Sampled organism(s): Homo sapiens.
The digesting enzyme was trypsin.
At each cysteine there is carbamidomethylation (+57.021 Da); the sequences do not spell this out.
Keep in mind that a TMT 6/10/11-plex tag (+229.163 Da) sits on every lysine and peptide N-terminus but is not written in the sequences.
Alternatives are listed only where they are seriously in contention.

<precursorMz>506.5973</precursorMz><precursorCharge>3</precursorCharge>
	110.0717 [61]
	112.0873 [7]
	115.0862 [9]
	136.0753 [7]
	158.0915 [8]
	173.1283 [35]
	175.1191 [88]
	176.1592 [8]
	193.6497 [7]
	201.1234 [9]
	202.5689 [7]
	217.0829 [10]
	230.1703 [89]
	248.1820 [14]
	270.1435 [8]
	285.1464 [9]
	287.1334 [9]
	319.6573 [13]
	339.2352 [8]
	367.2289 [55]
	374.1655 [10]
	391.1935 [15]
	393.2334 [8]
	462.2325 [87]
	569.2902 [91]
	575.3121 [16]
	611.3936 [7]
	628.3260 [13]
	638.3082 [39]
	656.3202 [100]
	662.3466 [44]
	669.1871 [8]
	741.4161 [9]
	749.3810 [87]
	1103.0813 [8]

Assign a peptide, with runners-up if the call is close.
HSDSISSLASER [0.99]

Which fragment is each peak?
656.3202: b4, 569.2902: b3, 230.1703: cleaved tag, 175.1191: y1, 749.3810: y7, 462.2325: y4, 110.0717: imm H, 367.2289: b1, 662.3466: y6, 638.3082: b4-H2O, 173.1283: int. SI-CO, 575.3121: y5, 391.1935: y3, 319.6573: b4-H2O²⁺, 628.3260: a4, 217.0829: int. SE, 374.1655: y3-NH3, 285.1464: b3²⁺, 201.1234: int. SI, 287.1334: y2-NH3, 158.0915: y1-NH3, 339.2352: a1, 112.0873: imm R-NH3

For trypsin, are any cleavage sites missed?
Count: 0.

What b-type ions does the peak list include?
b1, b3 and b4.

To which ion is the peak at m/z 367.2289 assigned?
The peak at m/z 367.2289 comes from b1, that is, the first residue (H), charge 1+.

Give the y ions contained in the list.
y1, y3, y4, y5, y6 and y7.